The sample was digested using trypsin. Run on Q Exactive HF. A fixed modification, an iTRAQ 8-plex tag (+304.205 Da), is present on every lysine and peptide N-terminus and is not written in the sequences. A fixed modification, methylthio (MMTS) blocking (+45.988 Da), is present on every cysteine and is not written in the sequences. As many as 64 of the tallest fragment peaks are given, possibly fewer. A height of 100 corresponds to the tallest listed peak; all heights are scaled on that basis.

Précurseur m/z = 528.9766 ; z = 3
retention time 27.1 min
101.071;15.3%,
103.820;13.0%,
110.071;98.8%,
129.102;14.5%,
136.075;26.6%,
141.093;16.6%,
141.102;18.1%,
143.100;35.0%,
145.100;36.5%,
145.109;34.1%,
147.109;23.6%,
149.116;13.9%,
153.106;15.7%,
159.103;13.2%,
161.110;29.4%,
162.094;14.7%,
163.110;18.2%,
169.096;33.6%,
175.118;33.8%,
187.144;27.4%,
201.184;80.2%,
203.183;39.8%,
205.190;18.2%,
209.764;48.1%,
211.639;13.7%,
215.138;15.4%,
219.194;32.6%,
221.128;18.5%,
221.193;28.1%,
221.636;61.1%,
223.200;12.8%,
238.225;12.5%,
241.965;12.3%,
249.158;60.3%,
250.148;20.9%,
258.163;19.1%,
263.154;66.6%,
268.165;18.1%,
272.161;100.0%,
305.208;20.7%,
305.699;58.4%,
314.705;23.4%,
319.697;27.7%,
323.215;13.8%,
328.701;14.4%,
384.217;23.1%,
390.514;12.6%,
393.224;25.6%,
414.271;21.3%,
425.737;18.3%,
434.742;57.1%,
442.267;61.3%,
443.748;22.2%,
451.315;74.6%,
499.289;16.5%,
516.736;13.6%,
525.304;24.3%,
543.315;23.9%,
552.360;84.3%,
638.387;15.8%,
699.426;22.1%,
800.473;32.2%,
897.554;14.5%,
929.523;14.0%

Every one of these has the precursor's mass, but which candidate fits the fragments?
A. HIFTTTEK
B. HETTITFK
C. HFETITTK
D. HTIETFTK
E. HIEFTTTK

Candidate D. Totals of matched b and y ions: 3 for A, 5 for B, 4 for C, 12 for D and 4 for E.

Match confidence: 0.99
Labelled peaks:
ion	m/z
Imm-H	110.071
TI-CO internal	187.144
TI internal	215.138
b1^2	221.636
b2-H2O^2	263.154
b2^2	272.161
tag ion	305.208
b3-H2O^2	319.697
b3^2	328.701
b4-H2O^2	384.217
b4^2	393.224
a1	414.271
b5-H2O^2	434.742
b1	442.267
b5^2	443.748
y1	451.315
b2-H2O	525.304
b2	543.315
y2	552.360
b3-H2O	638.387
y3	699.426
y4	800.473
y5	929.523